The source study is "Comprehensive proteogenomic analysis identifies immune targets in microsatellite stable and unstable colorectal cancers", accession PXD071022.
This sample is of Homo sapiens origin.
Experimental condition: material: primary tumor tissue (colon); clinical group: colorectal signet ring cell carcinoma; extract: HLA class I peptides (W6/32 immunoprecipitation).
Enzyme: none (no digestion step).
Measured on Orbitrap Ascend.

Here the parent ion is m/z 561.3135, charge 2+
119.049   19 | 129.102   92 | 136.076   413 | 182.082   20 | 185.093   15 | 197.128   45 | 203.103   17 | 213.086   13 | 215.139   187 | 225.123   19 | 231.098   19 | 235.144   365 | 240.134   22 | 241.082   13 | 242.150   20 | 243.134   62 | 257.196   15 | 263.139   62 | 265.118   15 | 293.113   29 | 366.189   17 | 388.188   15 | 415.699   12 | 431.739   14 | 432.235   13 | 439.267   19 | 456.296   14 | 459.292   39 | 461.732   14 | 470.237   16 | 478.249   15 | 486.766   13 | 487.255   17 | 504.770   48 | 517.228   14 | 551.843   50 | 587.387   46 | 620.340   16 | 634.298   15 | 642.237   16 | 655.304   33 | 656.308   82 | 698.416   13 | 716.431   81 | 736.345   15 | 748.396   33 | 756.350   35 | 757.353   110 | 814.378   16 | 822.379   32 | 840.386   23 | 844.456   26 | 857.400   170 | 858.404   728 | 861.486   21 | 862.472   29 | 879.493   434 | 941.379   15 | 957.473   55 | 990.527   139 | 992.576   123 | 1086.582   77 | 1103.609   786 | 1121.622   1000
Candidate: ELYEKKAQL
Estimated confidence: 99%
Modifications: none
Monoisotopic mass: 1120.6128 Da
Precursor mass error: -0.3 ppm
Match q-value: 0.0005
Precursor neutral mass: 1120.612 Da
Order not fixed by the main ion series: K6-A7
Fragment ions:
119.049   19 (?) | 129.102   92 (?) | 136.076   413 (immonium Y) | 182.082   20 (?) | 185.093   15 (?) | 197.128   45 (?) | 203.103   17 (?) | 213.086   13 (?) | 215.139   187 (a2) | 225.123   19 (b2-H2O) | 231.098   19 (?) | 235.144   365 (?) | 240.134   22 (?) | 241.082   13 (?) | 242.150   20 (y2-H2O) | 243.134   62 (b2) | 257.196   15 (?) | 263.139   62 (?) | 265.118   15 (?) | 293.113   29 (?) | 366.189   17 (?) | 388.188   15 (b3-H2O) | 415.699   12 (?) | 431.739   14 (b7++) | 432.235   13 (?) | 439.267   19 (?) | 456.296   14 (int(KKAQ)) | 459.292   39 (y4) | 461.732   14 (?) | 470.237   16 (?) | 478.249   15 (?) | 486.766   13 (b8-H2O++) | 487.255   17 (b8-NH3++) | 504.770   48 (?) | 517.228   14 (b4-H2O) | 551.843   50 (?) | 587.387   46 (y5) | 620.340   16 (?) | 634.298   15 (?) | 642.237   16 (?) | 655.304   33 (?) | 656.308   82 (?) | 698.416   13 (y6-H2O) | 716.431   81 (y6) | 736.345   15 (?) | 748.396   33 (?) | 756.350   35 (?) | 757.353   110 (?) | 814.378   16 (?) | 822.379   32 (?) | 840.386   23 (?) | 844.456   26 (b7-H2O) | 857.400   170 (?) | 858.404   728 (?) | 861.486   21 (y7-H2O) | 862.472   29 (b7) | 879.493   434 (y7) | 941.379   15 (?) | 957.473   55 (?) | 990.527   139 (b8) | 992.576   123 (y8) | 1086.582   77 (?) | 1103.609   786 (?) | 1121.622   1000 (precursor)